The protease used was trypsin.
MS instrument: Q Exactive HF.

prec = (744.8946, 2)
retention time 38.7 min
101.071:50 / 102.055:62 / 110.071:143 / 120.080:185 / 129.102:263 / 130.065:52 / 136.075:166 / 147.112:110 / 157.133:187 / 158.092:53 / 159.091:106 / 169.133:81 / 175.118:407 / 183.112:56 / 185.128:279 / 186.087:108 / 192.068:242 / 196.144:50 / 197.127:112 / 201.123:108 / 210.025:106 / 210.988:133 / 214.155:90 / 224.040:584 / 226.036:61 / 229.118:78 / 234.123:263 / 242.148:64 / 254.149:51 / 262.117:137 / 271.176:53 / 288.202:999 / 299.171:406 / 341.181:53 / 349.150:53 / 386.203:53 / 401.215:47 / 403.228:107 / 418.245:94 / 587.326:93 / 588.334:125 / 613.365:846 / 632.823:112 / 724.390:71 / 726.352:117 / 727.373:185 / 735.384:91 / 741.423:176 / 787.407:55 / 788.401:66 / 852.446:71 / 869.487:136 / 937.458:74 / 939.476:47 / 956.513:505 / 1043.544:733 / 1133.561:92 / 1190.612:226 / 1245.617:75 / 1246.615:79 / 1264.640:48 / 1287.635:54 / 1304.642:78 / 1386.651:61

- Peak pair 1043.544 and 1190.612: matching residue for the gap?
  The residue mass of phenylalanine (F) is 147.068, which matches the gap of 147.068.

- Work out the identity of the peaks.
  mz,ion
101.071,Imm-Q
120.080,Imm-F
157.133,a(2)
158.092,y(1)-NH3
175.118,y(1)
185.128,b(2)
186.087,int. AN
201.123,int. LD-CO
229.118,int. LD
234.123,int. NF-CO
262.117,int. NF
271.176,a(3)
288.202,y(2)
299.171,b(3)
349.150,int. NFS
386.203,y(3)-NH3
403.228,y(3)
613.365,y(5)
724.390,y(6)-NH3
741.423,y(6)
869.487,y(7)
956.513,y(8)
1043.544,y(9)
1190.612,y(10)
1287.635,y(11)-NH3

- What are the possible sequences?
  LANFSSQQPLDIR
Assignment confidence: high, 99%

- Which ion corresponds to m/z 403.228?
  The peak at m/z 403.228 comes from y(3), that is, the last 3 residues (DIR), charge 1+.